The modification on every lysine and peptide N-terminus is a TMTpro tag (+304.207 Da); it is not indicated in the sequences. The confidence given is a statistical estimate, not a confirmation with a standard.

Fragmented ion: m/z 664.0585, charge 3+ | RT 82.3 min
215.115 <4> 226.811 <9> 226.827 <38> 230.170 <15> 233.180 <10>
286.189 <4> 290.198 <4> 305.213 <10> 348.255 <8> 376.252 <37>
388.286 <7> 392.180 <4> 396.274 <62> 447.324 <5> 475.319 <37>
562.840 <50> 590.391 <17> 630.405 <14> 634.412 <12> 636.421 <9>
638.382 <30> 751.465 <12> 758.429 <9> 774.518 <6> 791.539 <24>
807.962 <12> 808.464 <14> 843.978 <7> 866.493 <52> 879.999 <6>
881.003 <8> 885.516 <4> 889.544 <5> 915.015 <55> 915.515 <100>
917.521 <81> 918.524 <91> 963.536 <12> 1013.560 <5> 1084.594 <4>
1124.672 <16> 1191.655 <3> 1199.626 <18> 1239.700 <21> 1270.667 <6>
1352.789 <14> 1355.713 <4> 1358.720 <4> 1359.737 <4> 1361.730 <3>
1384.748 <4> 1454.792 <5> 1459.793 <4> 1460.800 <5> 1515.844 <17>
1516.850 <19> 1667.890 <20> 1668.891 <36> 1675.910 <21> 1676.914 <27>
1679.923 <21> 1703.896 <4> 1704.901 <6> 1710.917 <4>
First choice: AVYLDFADAIKR
Certainty: 99%
Calculated mass: 1989.1544 Da; Mass error: -0.4 ppm; Explained intensity: 44%; Bonds covered: 9 of 11; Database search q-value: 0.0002; Protein match: succinate dehydrogenase (sdhA, Q6MRQ0); Position in protein: 355-366; Residues the ladder does not order: I10-R12
Peak identities:
- 305.21: cleaved tag
- 348.26: a1
- 376.25: b1
- 392.18: int. YLD
- 396.27: y4 2+
- 447.32: a2
- 475.32: b2
- 562.84: y7 2+
- 590.39: y2-NH3
- 638.38: b3
- 751.47: b4
- 758.43: y10 2+
- 774.52: y4-NH3
- 791.54: y4
- 807.96: y11 2+
- 808.46: y11 2+ M+1
- 866.49: b5
- 889.54: y5-NH3
- 1013.56: b6
- 1084.59: b7
- 1124.67: y7
- 1199.63: b8
- 1239.70: y8
- 1270.67: b9
- 1352.79: y9
- 1515.84: y10
- 1516.85: y10 M+1

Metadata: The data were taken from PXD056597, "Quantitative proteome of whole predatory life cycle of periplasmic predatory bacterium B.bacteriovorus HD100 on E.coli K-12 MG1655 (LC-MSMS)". This one is from Bdellovibrio bacteriovorus HD100. The digest was prepared with trypsin. Data acquired on Orbitrap Fusion Lumos.